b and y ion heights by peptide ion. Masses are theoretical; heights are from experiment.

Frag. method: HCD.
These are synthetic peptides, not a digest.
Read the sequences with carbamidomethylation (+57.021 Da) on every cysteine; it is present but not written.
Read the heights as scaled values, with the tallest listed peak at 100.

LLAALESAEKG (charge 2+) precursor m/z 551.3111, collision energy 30
m/z 204.134 I 8 "y2"
m/z 227.175 I 65 "b2"
m/z 298.213 I 24 "b3"
m/z 333.177 I 5 "y3"
m/z 367.190 I 2 "y7²⁺"
m/z 369.250 I 12 "b4"
m/z 404.214 I 5 "y4"
m/z 438.227 I 1 "y9²⁺"
m/z 482.334 I 1 "b5"
m/z 491.246 I 15 "y5"
m/z 494.769 I 2 "y10²⁺"
m/z 611.376 I 1 "b6"
m/z 620.289 I 19 "y6"
m/z 733.373 I 24 "y7"
m/z 804.410 I 30 "y8"
m/z 875.447 I 100 "y9"
m/z 988.531 I 11 "y10"

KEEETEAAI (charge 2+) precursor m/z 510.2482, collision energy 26
m/z 132.102 I 57 "y1"
m/z 203.139 I 30 "y2"
m/z 274.176 I 3 "y3"
m/z 373.664 I 6 "b6²⁺"
m/z 387.187 I 2 "b3"
m/z 403.219 I 1 "y4"
m/z 409.182 I 16 "b7²⁺"
m/z 444.701 I 5 "b8²⁺"
m/z 516.230 I 2 "b4"
m/z 617.278 I 4 "b5"
m/z 746.320 I 35 "b6"
m/z 817.357 I 81 "b7"
m/z 888.395 I 100 "b8"

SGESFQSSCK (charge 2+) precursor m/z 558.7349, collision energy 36
m/z 145.061 I 71 "b2"
m/z 147.113 I 70 "y1"
m/z 274.103 I 51 "b3"
m/z 307.143 I 73 "y2"
m/z 394.175 I 48 "y3"
m/z 481.208 I 100 "y4"
m/z 609.266 I 30 "y5"
m/z 756.334 I 45 "y6"
m/z 843.367 I 60 "y7"

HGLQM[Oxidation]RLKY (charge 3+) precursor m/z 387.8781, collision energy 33
m/z 182.081 I 97 "y1"
m/z 195.088 I 100 "b2"
m/z 218.619 I 2 "b4²⁺"
m/z 308.172 I 47 "b3"
m/z 310.176 I 19 "y2"
m/z 370.187 I 40 "b6²⁺"
m/z 423.260 I 5 "y3"
m/z 426.729 I 8 "b7²⁺"
m/z 427.731 I 3 "y6²⁺"
m/z 436.230 I 15 "b4"
m/z 490.777 I 11 "b8²⁺"
m/z 512.784 I 3 "y8²⁺"
m/z 579.361 I 7 "y4"
m/z 583.266 I 2 "b5"
m/z 726.397 I 5 "y5"
m/z 854.455 I 3 "y6"

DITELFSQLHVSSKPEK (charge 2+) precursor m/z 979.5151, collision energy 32
m/z 147.113 I 18 "y1"
m/z 229.118 I 39 "b2"
m/z 276.155 I 7 "y2"
m/z 330.166 I 28 "b3"
m/z 373.208 I 100 "y3"
m/z 459.209 I 46 "b4"
m/z 501.303 I 13 "y4"
m/z 572.293 I 28 "b5"
m/z 675.367 I 41 "y6"
m/z 693.872 I 11 "y12²⁺"
m/z 750.414 I 24 "y13²⁺"
m/z 774.436 I 22 "y7"
m/z 814.936 I 15 "y14²⁺"
m/z 865.460 I 29 "y15²⁺"
m/z 911.495 I 35 "y8"
m/z 934.452 I 9 "b8"
m/z 1024.579 I 23 "y9"
m/z 1047.536 I 10 "b9"
m/z 1152.637 I 11 "y10"
m/z 1184.595 I 16 "b10"
m/z 1239.669 I 47 "y11"
m/z 1283.663 I 17 "b11"
m/z 1386.738 I 48 "y12"
m/z 1499.822 I 14 "y13"
m/z 1585.822 I 18 "b14"
m/z 1628.864 I 6 "y14"

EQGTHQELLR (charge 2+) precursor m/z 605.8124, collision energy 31
m/z 175.119 I 55 "y1"
m/z 258.108 I 16 "b2"
m/z 288.203 I 16 "y2"
m/z 315.130 I 3 "b3"
m/z 398.227 I 58 "y6²⁺"
m/z 401.287 I 24 "y3"
m/z 448.751 I 15 "y7²⁺"
m/z 477.262 I 49 "y8²⁺"
m/z 530.330 I 43 "y4"
m/z 541.291 I 11 "y9²⁺"
m/z 553.237 I 11 "b5"
m/z 658.388 I 90 "y5"
m/z 681.295 I 6 "b6"
m/z 795.447 I 77 "y6"
m/z 810.338 I 4 "b7"
m/z 896.495 I 19 "y7"
m/z 923.422 I 7 "b8"
m/z 953.516 I 100 "y8"
m/z 1036.506 I 8 "b9"

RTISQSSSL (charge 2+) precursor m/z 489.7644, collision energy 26
m/z 132.102 I 41 "y1"
m/z 219.134 I 89 "y2"
m/z 293.669 I 4 "b5²⁺"
m/z 306.166 I 8 "y3"
m/z 337.185 I 10 "b6²⁺"
m/z 371.240 I 18 "b3"
m/z 380.701 I 4 "b7²⁺"
m/z 393.198 I 9 "y4"
m/z 424.217 I 8 "b8²⁺"
m/z 458.272 I 32 "b4"
m/z 586.331 I 49 "b5"
m/z 608.289 I 3 "y6"
m/z 673.363 I 52 "b6"
m/z 760.395 I 100 "b7"
m/z 847.427 I 73 "b8"

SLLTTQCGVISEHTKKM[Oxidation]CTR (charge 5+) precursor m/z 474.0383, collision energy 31
m/z 175.119 I 10 "y1"
m/z 201.123 I 68 "b2"
m/z 314.207 I 17 "b3"
m/z 359.848 I 6 "y8³⁺"
m/z 415.255 I 14 "b4"
m/z 420.215 I 6 "y6²⁺"
m/z 431.873 I 13 "y10³⁺"
m/z 469.567 I 40 "y11³⁺"
m/z 470.739 I 14 "y7²⁺"
m/z 502.590 I 6 "y12³⁺"
m/z 521.597 I 21 "y13³⁺"
m/z 539.268 I 23 "y8²⁺"
m/z 574.941 I 12 "y14³⁺"
m/z 583.233 I 5 "y4"
m/z 603.790 I 21 "y9²⁺"
m/z 647.306 I 100 "y10²⁺"
m/z 703.848 I 89 "y11²⁺"
m/z 711.328 I 9 "y5"
m/z 753.382 I 9 "y12²⁺"
m/z 781.893 I 18 "y13²⁺"
m/z 839.423 I 6 "y6"
m/z 861.908 I 11 "y14²⁺"
m/z 940.470 I 9 "y7"

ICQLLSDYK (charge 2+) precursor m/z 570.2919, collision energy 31
m/z 147.113 I 19 "y1"
m/z 274.122 I 66 "b2"
m/z 310.176 I 87 "y2"
m/z 402.181 I 50 "b3"
m/z 425.203 I 18 "y3"
m/z 512.235 I 63 "y4"
m/z 513.750 I 28 "y8²⁺"
m/z 515.265 I 23 "b4"
m/z 625.319 I 77 "y5"
m/z 738.403 I 86 "y6"
m/z 866.462 I 100 "y7"
m/z 1026.492 I 79 "y8"

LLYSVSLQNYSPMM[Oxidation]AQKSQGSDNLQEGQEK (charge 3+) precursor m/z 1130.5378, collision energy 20
m/z 227.175 I 65 "b2"
m/z 390.239 I 22 "b3"
m/z 461.235 I 38 "y4"
m/z 477.271 I 34 "b4"
m/z 576.339 I 36 "b5"
m/z 590.278 I 20 "y5"
m/z 663.371 I 27 "b6"
m/z 718.337 I 11 "y6"
m/z 774.368 I 27 "y14²⁺"
m/z 776.455 I 15 "b7"
m/z 831.421 I 8 "y7"
m/z 838.398 I 10 "y15²⁺"
m/z 873.916 I 22 "y16²⁺"
m/z 904.514 I 18 "b8"
m/z 945.464 I 19 "y8"
m/z 947.434 I 17 "y17²⁺"
m/z 1018.557 I 17 "b9"
m/z 1060.491 I 14 "y9"
m/z 1061.481 I 99 "y19²⁺"
m/z 1093.535 I 23 "b19²⁺"
m/z 1104.997 I 100 "y20²⁺"
m/z 1122.045 I 60 "b20²⁺"
m/z 1181.620 I 16 "b10"
m/z 1186.528 I 60 "y21²⁺"
m/z 1204.544 I 39 "y11"
m/z 1243.550 I 56 "y22²⁺"
m/z 1268.652 I 13 "b11"
m/z 1307.579 I 57 "y23²⁺"
m/z 1332.603 I 18 "y12"
m/z 1364.121 I 28 "y24²⁺"
m/z 1407.637 I 92 "y25²⁺"
m/z 1419.635 I 17 "y13"
m/z 1457.171 I 19 "y26²⁺"
m/z 1500.687 I 16 "y27²⁺"
m/z 1582.219 I 13 "y28²⁺"

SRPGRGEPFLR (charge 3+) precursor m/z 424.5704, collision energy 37
m/z 175.119 I 45 "y1"
m/z 218.139 I 1 "y3²⁺"
m/z 244.140 I 18 "b2"
m/z 266.666 I 13 "y4²⁺"
m/z 277.662 I 9 "b5²⁺"
m/z 288.203 I 9 "y2"
m/z 306.172 I 3 "b6²⁺"
m/z 370.694 I 38 "b7²⁺"
m/z 398.215 I 5 "b4"
m/z 419.220 I 18 "b8²⁺"
m/z 435.271 I 19 "y3"
m/z 437.748 I 1 "y7²⁺"
m/z 466.259 I 12 "y8²⁺"
m/z 492.754 I 29 "b9²⁺"
m/z 514.785 I 100 "y9²⁺"
m/z 532.324 I 69 "y4"
m/z 549.296 I 6 "b10²⁺"
m/z 611.337 I 1 "b6"
m/z 661.367 I 3 "y5"
m/z 718.388 I 13 "y6"
m/z 740.380 I 1 "b7"
m/z 837.433 I 1 "b8"
m/z 984.501 I 1 "b9"

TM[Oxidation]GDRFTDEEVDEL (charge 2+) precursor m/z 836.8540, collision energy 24
m/z 132.102 I 4 "y1"
m/z 249.090 I 11 "b2"
m/z 261.145 I 15 "y2"
m/z 376.171 I 24 "y3"
m/z 421.139 I 1 "b4"
m/z 470.695 I 2 "b8²⁺"
m/z 475.240 I 9 "y4"
m/z 535.216 I 7 "b9²⁺"
m/z 577.240 I 4 "b5"
m/z 599.738 I 74 "b10²⁺"
m/z 604.282 I 4 "y5"
m/z 649.272 I 32 "b11²⁺"
m/z 706.785 I 100 "b12²⁺"
m/z 724.308 I 6 "b6"
m/z 733.325 I 2 "y6"
m/z 771.307 I 63 "b13²⁺"
m/z 825.356 I 10 "b7"
m/z 848.352 I 1 "y7"
m/z 940.383 I 13 "b8"
m/z 1069.426 I 18 "b9"
m/z 1096.468 I 1 "y9"
m/z 1198.468 I 47 "b10"
m/z 1252.569 I 1 "y10"
m/z 1297.536 I 73 "b11"
m/z 1412.563 I 32 "b12"
m/z 1424.618 I 8 "y12"
m/z 1541.606 I 4 "b13"

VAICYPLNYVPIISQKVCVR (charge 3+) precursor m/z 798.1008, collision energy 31
m/z 171.113 I 20 "b2"
m/z 175.119 I 4 "y1"
m/z 274.187 I 1 "y2"
m/z 284.197 I 14 "b3"
m/z 434.218 I 4 "y3"
m/z 438.740 I 2 "y7²⁺"
m/z 444.228 I 9 "b4"
m/z 495.282 I 2 "y8²⁺"
m/z 533.286 I 5 "y4"
m/z 600.350 I 28 "y10²⁺"
m/z 607.291 I 6 "b5"
m/z 649.884 I 6 "y11²⁺"
m/z 661.381 I 3 "y5"
m/z 704.344 I 2 "b6"
m/z 731.416 I 4 "y12²⁺"
m/z 788.437 I 8 "y13²⁺"
m/z 789.440 I 10 "y6"
m/z 844.979 I 5 "y14²⁺"
m/z 876.472 I 14 "y7"
m/z 893.506 I 66 "y15²⁺"
m/z 931.471 I 3 "b8"
m/z 975.037 I 28 "y16²⁺"
m/z 989.556 I 7 "y8"
m/z 1055.053 I 12 "y17²⁺"
m/z 1102.640 I 3 "y9"
m/z 1111.595 I 2 "y18²⁺"
m/z 1199.693 I 100 "y10"
m/z 1298.761 I 10 "y11"
m/z 1461.825 I 4 "y12"
m/z 1575.868 I 3 "y13"
m/z 1786.004 I 1 "y15"